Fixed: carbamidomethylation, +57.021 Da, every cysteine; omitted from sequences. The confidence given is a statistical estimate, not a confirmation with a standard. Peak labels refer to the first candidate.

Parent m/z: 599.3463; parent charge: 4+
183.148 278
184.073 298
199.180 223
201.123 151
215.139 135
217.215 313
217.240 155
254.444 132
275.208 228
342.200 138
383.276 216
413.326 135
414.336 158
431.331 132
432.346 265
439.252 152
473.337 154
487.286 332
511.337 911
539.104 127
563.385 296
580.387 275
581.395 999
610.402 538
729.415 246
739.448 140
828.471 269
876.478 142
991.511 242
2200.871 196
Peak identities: y2+ 275.208; y4+ 487.286; y6+ 729.415; y7+ 876.478; y8+ 991.511; y14++ 828.471; b3+ 383.276; b4+ 511.337; b5+ 610.402; b6+ 739.448; internal-LLD 342.200
Sequence: RLIQVEPLLDLLDFLEPDKK [fairly high]
Elemental formula: C111H184N26O32; Share of listed intensity explained: 43%; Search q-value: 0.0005; From protein: RNA helicase (ifih1, A0A0E3D804); Protein positions: 26-45; Neutral mass: 2393.356 Da

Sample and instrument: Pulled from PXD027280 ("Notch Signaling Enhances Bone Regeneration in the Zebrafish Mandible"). Origin (species): Danio rerio. Homogenized mandible tissue protein (200 µg) digested by FASP with LysC and trypsin, C18 desalted; nanoUPLC 180 min reversed-phase gradient on Q Exactive HF, positive ESI, Top15 data-dependent HCD. Recorded for this sample: material: regenerating mandible tissue. Proteins were subjected to digestion with trypsin. Measurements were performed with Q Exactive HF as the instrument. The peak lists were processed by MaxQuant, which moves fragments of known charge to their 1+ m/z.